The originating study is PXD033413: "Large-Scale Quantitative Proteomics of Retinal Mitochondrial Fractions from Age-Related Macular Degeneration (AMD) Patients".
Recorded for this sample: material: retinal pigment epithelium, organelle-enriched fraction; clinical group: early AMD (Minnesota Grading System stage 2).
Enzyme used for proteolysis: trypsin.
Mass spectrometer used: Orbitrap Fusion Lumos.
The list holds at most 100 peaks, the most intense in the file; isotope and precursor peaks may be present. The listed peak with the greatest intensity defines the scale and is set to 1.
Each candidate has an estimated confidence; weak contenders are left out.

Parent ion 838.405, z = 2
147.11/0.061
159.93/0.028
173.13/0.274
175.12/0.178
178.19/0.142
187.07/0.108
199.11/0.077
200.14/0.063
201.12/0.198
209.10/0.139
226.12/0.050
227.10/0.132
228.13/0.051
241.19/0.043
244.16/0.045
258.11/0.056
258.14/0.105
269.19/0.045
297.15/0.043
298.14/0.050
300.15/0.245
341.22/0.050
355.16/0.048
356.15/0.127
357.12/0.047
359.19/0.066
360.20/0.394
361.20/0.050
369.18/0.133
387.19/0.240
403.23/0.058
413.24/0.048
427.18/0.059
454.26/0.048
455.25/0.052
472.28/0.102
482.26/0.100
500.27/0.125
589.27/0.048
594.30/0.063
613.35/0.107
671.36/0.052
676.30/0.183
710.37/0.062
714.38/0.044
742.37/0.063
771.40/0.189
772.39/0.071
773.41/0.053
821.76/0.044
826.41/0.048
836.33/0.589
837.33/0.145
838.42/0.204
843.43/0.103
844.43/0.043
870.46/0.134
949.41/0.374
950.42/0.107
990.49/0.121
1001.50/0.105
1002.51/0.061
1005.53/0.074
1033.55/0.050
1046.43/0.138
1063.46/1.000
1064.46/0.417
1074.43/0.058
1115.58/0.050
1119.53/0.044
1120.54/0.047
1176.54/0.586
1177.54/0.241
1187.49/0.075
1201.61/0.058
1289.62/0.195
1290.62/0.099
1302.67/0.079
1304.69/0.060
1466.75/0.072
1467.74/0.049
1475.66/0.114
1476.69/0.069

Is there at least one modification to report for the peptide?
Yes, report carbamidomethylation on C9.

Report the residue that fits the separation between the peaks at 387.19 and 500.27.
A difference of 113.08 is observed; it matches leucine or isoleucine (L/I), residue mass 113.08.

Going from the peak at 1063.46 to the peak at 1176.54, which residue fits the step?
A gap of 113.08 fits leucine or isoleucine (L/I), residue mass 113.08.

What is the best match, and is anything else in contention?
{"SLGELINIC(+57.02)SNDGQR": "near certain, 99%"}

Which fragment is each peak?
173.13 = a2, 175.12 = y1, 187.07 = GE internal, 200.14 = IN-CO internal, 201.12 = b2, 228.13 = IN internal, 258.14 = b3, 300.15 = LGE internal, 359.19 = a4, 360.20 = y3, 361.20 = y3 M+1, 369.18 = b4-H2O, 387.19 = b4, 413.24 = LGEL internal, 472.28 = a5, 482.26 = b5-H2O, 500.27 = b5, 589.27 = y5, 613.35 = b6, 676.30 = y6, 710.37 = b7-NH3, 836.33 = y7, 837.33 = y7 M+1, 949.41 = y8, 950.42 = y8 M+1, 1046.43 = y9-NH3, 1063.46 = y9, 1064.46 = y9 M+1, 1176.54 = y10, 1177.54 = y10 M+1, 1289.62 = y11, 1290.62 = y11 M+1